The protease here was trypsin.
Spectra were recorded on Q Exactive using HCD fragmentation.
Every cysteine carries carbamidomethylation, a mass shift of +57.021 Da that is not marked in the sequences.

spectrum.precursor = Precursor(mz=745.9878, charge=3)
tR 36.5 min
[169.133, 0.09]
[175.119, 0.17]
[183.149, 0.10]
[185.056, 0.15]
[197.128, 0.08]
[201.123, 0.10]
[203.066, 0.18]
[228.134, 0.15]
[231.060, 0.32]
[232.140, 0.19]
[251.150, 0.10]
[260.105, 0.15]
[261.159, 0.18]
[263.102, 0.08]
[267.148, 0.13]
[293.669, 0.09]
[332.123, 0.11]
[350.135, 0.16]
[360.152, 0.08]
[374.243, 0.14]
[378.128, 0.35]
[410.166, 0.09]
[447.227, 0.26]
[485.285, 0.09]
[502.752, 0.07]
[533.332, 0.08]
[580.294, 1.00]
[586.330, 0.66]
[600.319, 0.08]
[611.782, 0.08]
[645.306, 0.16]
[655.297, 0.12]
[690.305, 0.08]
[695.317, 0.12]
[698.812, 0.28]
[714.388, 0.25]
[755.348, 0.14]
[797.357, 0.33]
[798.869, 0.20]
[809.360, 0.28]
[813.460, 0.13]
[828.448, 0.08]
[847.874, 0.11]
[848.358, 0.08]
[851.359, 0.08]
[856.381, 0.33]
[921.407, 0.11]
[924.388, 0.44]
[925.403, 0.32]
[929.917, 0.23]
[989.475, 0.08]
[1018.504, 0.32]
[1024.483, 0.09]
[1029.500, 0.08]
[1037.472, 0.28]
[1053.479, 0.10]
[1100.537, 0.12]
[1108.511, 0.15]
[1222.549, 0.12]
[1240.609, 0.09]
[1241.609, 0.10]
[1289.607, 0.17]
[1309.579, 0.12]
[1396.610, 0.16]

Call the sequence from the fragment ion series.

The precursor sits at m/z 745.9878 with charge 3+, so the neutral mass is 2234.942 Da.

y ladder (C-terminus first), start = water + proton (19.018):
y1 175.119: +156.101 = R
y2 232.140: +57.021 = G
y(n) 580.294: +348.154 = a stretch of undetermined residues
y(n) 695.317: +115.023 = D
y(n) 809.360: +114.043 = N
y(n) 924.388: +115.028 = D
y(n) 1037.472: +113.084 = L/I
y(n) 1108.511: +71.039 = A
y(n) 1222.549: +114.038 = N
y(n) 1309.579: +87.030 = S
y(n) 1396.610: +87.031 = S
Taking the last y ion from MH+ leaves 839.34 = a stretch of undetermined residues

Series: b; read from: N-terminus; start: a proton (1.007):
b2 231.060: +230.053 = tentatively D + D
b3 378.128: +147.068 = F

Across the two ladders, b 378.128 to the complement of y 1396.610: 462.22 = a stretch of undetermined residues

Together the steps give (230.053 Da)F(462.22 Da)SSNALDND(348.154 Da)GR, with each open stretch written as its mass. Mass does not tell L from I, so L stands for either.

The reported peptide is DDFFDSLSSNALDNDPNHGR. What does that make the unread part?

DD weighs 230.054, for the gap of 230.053.
FDSL weighs 462.211, for the gap of 462.22.
PNH weighs 348.155, for the gap of 348.154.
The peptide's calculated mass is 2234.946 Da.

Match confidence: high
Ion assignments: y1 +R 175.12, y2 +G 232.14, y5 +PNH 580.29, y6 +D 695.32, y7 +N 809.36, y8 +D 924.39, y9 +L 1037.47, y10 +A 1108.51, y11 +N 1222.55, y11²⁺ 611.78, y12 +S 1309.58, y12²⁺ 655.30, y13 +S 1396.61, y13²⁺ 698.81, y14²⁺ +L 755.35, y15²⁺ +S 798.87, y16²⁺ +D 856.38, y17²⁺ +F 929.92, b2 +DD 231.06, b3 +F 378.13, y13-NH3²⁺ 690.31, y16-NH3²⁺ 847.87, y17-NH3²⁺ 921.41, a2 203.07, a3 350.14, int(SL) 201.12, int(DF) 263.10, int(SSNA) 360.15